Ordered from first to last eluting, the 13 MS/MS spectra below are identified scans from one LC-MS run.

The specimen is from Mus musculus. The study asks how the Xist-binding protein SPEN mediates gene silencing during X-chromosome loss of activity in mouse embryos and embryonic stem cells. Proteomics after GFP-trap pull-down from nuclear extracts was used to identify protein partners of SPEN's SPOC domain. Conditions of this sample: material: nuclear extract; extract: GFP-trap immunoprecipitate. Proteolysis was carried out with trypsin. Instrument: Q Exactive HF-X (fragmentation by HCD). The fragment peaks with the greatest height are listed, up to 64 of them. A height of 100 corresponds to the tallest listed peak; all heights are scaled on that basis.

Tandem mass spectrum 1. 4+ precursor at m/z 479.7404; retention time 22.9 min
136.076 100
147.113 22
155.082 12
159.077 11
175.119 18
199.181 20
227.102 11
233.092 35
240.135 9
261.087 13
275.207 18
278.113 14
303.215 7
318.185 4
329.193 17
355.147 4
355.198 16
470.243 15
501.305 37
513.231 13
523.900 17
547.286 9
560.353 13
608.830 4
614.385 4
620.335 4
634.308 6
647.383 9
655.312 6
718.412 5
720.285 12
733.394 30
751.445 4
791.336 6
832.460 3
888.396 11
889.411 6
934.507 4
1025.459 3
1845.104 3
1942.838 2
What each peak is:
mz,ion
147.113,y1
275.207,y2
501.305,y4
614.385,y5
751.445,y6
608.830,y11(2+)
278.113,b2
261.087,b2-17
355.198,internal PEK
136.076,Imm-Y
Candidate sequences:
* YNPTSHHAAADHIPEKK 0.90
Calculated mass: 1914.9337 Da
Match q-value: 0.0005

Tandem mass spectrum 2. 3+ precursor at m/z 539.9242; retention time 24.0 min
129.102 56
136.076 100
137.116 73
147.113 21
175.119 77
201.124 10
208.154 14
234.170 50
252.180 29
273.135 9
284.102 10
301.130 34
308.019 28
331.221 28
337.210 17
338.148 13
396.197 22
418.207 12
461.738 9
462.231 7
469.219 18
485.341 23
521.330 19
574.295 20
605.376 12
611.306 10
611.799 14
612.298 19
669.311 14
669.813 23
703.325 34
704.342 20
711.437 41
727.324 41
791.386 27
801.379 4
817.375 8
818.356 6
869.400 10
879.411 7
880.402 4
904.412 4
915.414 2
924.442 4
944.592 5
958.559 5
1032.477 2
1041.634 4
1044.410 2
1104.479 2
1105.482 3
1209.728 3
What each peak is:
mz,ion
175.119,y1
418.207,y3
574.295,y5
703.325,y6
817.375,y8
904.412,y9
801.379,b9
915.414,b11
Candidate sequences:
* EGGRGGISSGGEGVQDR 0.90
Calculated mass: 1616.7503 Da
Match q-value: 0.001

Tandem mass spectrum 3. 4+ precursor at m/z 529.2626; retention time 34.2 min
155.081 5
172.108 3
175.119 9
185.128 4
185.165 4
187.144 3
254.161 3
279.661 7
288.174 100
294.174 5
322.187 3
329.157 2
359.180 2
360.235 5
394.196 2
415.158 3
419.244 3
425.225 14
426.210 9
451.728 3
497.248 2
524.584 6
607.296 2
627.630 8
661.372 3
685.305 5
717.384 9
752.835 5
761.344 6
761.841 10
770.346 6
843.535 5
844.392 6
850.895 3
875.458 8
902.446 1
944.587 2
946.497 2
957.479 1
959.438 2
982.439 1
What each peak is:
mz,ion
175.119,y1
322.187,y2
288.174,y4(2+)
902.446,y7
451.728,y7(2+)
254.161,b2
426.210,b4
770.346,b13(2+)
279.661,y4-17(2+)
394.196,y6-18(2+)
761.344,b13-18(2+)
761.841,b13-17(2+)
155.081,internal PG
Candidate sequences:
* RPGDDRFPRDPDDPRFR 0.90
Calculated mass: 2113.0202 Da
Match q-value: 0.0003

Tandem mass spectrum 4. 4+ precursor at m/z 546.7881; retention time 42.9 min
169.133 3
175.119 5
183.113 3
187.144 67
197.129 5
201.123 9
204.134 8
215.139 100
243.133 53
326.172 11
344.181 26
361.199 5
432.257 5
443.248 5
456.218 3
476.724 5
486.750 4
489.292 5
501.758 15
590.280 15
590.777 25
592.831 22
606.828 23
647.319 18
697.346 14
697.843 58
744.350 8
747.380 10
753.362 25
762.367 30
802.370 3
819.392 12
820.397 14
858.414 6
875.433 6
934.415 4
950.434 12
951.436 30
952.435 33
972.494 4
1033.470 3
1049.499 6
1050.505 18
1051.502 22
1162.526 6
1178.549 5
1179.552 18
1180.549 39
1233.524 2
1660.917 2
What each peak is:
mz,ion
175.119,y1
361.199,y2
489.292,y3
747.380,y5
875.433,y6
972.494,y7
486.750,y7(2+)
501.758,b9(2+)
606.828,b11(2+)
858.414,y6-17
Candidate sequences:
* LREFEGRGGPLPQEEKWR 0.90
Calculated mass: 2183.1236 Da
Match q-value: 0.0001

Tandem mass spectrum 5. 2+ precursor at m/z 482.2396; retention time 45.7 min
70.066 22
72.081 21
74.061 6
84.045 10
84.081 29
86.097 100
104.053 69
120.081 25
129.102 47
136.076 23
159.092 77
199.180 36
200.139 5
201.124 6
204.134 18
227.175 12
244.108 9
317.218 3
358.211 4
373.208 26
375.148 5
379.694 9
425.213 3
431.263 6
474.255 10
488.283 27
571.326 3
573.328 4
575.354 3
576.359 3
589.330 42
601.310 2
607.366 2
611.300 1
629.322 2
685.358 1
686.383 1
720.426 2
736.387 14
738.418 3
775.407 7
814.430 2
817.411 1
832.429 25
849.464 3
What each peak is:
mz,ion
204.134,y2
317.218,y3
431.263,y5
488.283,y6
589.330,y7
775.407,y8
832.429,y9
375.148,b3
129.102,y1-18
379.694,y8-17(2+)
244.108,internal GW
74.061,Imm-T
84.081,Imm-K-17
86.097,Imm-L/I
104.053,Imm-M
159.092,Imm-W
Candidate sequences:
* MGWTGGGLGK 0.99
Calculated mass: 962.4644 Da
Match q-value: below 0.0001

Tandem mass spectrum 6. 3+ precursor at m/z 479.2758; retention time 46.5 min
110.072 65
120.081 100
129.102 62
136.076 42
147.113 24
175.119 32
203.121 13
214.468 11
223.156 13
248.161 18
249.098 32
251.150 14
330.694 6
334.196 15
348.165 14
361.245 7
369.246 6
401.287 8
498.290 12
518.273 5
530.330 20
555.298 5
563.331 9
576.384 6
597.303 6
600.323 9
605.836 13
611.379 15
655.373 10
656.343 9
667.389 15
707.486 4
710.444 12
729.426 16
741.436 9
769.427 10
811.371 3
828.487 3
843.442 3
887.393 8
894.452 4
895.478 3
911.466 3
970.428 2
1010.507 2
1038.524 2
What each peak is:
mz,ion
175.119,y1
401.287,y3
530.330,y4
667.389,y5
334.196,y5(2+)
555.298,b5
656.343,b6
769.427,b7
518.273,b9(2+)
741.436,a7
110.072,Imm-H
Candidate sequences:
* RNLNGTLHELLR 0.99
Calculated mass: 1434.8055 Da
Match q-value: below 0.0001

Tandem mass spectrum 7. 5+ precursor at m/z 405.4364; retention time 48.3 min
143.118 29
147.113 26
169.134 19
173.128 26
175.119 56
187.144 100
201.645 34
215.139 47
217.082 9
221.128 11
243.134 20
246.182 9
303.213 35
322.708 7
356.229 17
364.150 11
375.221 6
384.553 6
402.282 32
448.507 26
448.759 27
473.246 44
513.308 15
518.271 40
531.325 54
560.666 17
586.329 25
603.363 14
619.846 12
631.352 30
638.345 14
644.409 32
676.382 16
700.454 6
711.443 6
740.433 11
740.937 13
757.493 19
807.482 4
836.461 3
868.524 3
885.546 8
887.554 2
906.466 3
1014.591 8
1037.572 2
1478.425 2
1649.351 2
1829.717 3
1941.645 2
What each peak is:
mz,ion
175.119,y1
303.213,y2
402.282,y3
201.645,y3(2+)
531.325,y4
644.409,y5
322.708,y5(2+)
757.493,y6
885.546,y7
1014.591,y8
384.553,y9(3+)
619.846,y10(2+)
676.382,y11(2+)
740.433,y12(2+)
560.666,y14(3+)
215.139,b2
868.524,y7-17
187.144,a2
217.082,internal ES
243.134,internal LE
740.937,y12(2+) iso1
Candidate sequences:
* TLESLKLSHEQLLEVKR 0.99
Calculated mass: 2022.1473 Da
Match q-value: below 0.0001

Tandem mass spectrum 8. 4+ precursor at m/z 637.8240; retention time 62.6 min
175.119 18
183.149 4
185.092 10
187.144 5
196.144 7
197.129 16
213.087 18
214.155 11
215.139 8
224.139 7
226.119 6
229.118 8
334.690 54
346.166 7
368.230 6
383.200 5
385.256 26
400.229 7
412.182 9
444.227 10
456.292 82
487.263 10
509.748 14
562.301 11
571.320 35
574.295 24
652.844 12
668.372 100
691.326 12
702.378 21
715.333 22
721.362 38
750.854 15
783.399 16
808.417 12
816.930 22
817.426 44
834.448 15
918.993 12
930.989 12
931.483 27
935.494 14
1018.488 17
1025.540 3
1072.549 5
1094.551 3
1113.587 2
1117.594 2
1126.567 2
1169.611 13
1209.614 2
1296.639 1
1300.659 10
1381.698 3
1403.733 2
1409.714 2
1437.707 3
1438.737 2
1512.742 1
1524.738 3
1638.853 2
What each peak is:
mz,ion
175.119,y1
400.229,y3
487.263,y4
574.295,y5
721.362,y6
834.448,y7
935.494,y8
691.326,b6
346.166,b6(2+)
444.227,b8(2+)
1018.488,b9
509.748,b9(2+)
715.333,b13(2+)
750.854,b14(2+)
383.200,y3-17
817.426,y7-17
412.182,internal PQAD
Candidate sequences:
* RGPDHQPVMPQADALTLFSSPQR 0.99
Calculated mass: 2547.2652 Da
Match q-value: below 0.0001
Looks chimeric with: QLLSHMGSTRPLVTELDPDAPIR [z=4] - y3 385.256, y4 456.292, y5 571.320, y6 668.372, y7 783.399, y10 1126.567

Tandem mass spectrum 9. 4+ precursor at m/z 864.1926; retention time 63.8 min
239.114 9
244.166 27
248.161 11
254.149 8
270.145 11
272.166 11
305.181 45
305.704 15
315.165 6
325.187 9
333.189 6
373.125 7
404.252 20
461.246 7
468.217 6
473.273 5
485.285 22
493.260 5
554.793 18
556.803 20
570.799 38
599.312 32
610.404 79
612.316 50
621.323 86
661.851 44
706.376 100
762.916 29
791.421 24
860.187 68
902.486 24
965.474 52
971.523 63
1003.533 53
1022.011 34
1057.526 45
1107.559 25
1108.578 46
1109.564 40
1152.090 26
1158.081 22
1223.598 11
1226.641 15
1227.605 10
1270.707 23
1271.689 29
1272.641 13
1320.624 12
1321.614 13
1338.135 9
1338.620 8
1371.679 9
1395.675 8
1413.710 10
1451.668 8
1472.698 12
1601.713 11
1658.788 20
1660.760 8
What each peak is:
mz,ion
248.161,y2
305.181,y3
404.252,y4
971.523,y9
1108.578,y10
554.793,y10(2+)
1472.698,y13
1658.788,y15
965.474,y18(2+)
1022.011,y19(2+)
1057.526,y20(2+)
902.486,b8
1003.533,b9
570.799,b10(2+)
621.323,b11(2+)
706.376,b13(2+)
762.916,b14(2+)
791.421,b15(2+)
493.260,b9-18(2+)
612.316,b11-18(2+)
661.851,b12-18(2+)
239.114,internal TH
315.165,internal LSN
Candidate sequences:
* GLSNRFQVTHTVALGTIGESNYHFGVTYVGTK 0.90
Calculated mass: 3452.7477 Da
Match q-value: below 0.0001

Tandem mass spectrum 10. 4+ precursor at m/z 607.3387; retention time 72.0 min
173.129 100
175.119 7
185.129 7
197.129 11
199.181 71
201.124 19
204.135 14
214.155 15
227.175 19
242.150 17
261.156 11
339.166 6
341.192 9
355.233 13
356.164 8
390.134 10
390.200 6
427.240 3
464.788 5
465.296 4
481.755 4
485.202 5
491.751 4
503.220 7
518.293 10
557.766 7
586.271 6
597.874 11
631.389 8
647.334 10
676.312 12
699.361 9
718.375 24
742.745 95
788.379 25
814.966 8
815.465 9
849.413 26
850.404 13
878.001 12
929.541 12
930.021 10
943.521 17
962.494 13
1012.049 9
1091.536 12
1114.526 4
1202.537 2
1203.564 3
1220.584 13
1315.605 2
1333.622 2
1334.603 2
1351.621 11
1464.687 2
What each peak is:
mz,ion
204.135,y2
341.192,y3
586.271,y5
699.361,y6
742.745,y19(3+)
201.124,b2
814.966,b14(2+)
173.129,a2
815.465,b14(2+) iso1
Candidate sequences:
* TVGVIVRLERETFQVLNMHGK 0.90
Calculated mass: 2425.3264 Da
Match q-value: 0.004
Looks chimeric with: LIQLMEEIMAEKENK [z=3] - b2 227.175, y2 261.156, b3 355.233, y3 390.200, y4 518.293, y5 647.334, y6 718.375, y7 849.413, y8 962.494, y9 1091.536, y10 1220.584, y11 1351.621

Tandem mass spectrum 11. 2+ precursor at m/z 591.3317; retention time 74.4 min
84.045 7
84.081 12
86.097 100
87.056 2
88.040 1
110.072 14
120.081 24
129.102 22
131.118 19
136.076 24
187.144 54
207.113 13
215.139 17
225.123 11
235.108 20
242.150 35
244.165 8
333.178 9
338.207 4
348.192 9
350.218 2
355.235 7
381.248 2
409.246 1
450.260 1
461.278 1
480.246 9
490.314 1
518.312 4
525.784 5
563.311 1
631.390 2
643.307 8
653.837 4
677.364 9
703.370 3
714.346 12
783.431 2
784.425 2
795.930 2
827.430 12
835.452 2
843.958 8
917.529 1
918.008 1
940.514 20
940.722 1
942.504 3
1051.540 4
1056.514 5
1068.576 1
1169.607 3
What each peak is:
mz,ion
333.178,y3
480.246,y4
643.307,y5
714.346,y6
827.430,y7
940.514,y8
1068.576,y9
242.150,b2
355.235,b3
129.102,y1-18
1051.540,y9-17
525.784,y9-18(2+)
225.123,b2-17
338.207,b3-17
207.113,internal AY-28
235.108,internal AY
348.192,internal LAY
461.278,internal LLAY
84.045,Imm-E-18
84.081,Imm-K-17
86.097,Imm-L/I
120.081,Imm-F
136.076,Imm-Y
Candidate sequences:
* IQLLAYFGEK 0.99
Calculated mass: 1180.6492 Da
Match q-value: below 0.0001

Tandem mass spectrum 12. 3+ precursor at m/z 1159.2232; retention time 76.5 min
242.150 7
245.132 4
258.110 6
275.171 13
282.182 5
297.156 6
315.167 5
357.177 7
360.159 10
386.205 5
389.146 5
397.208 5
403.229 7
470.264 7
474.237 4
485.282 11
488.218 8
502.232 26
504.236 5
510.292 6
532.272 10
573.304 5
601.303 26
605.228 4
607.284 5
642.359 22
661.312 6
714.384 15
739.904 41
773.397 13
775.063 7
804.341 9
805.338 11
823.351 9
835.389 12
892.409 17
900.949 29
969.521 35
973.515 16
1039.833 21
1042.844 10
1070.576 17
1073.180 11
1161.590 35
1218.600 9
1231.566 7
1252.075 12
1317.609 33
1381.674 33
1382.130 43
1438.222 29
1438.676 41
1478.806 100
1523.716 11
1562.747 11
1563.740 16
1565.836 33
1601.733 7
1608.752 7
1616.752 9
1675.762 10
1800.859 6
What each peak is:
mz,ion
275.171,y3
403.229,y4
532.272,y5
661.312,y6
900.949,y15(2+)
1252.075,y22(2+)
245.132,b2
360.159,b3
502.232,b5
601.303,b6
714.384,b7
973.515,b9
1675.762,b16
386.205,y4-17
474.237,a5
573.304,a6
242.150,internal AAV
258.110,internal DAA
357.177,internal DAAV
Candidate sequences:
* MLDAAVIKMEGGTENDLRILEQEEEEEQAGK 0.90
Calculated mass: 3474.6494 Da
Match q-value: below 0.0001
Looks chimeric with: ESSYSSLSPPTLTPVMPVNAGGK [z=2] - y7 642.359, y8 773.397, y10 969.521, y15 1478.806, y16 1565.836

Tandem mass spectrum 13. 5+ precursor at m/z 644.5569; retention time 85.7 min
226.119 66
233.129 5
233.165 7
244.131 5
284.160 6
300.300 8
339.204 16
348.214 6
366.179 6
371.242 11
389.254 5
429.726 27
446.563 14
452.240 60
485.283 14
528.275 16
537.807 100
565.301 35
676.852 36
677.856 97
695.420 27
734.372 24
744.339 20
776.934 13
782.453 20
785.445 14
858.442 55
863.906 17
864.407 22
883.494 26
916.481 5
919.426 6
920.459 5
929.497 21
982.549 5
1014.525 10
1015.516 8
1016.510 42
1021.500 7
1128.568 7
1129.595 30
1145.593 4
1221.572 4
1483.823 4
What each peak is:
mz,ion
858.442,y7
429.726,y7(2+)
1016.510,y9
1129.595,y10
565.301,y10(2+)
677.856,y12(2+)
452.240,y12(3+)
776.934,y14(2+)
528.275,b5
883.494,b8
1014.525,b9
1128.568,b10
785.445,b14(2+)
226.119,internal PQ
244.131,internal DK
284.160,internal SPV
339.204,internal PQI
Candidate sequences:
* NADKVLELMNKLLSPVVPQISAPQSNKER 0.90
Calculated mass: 3217.7493 Da
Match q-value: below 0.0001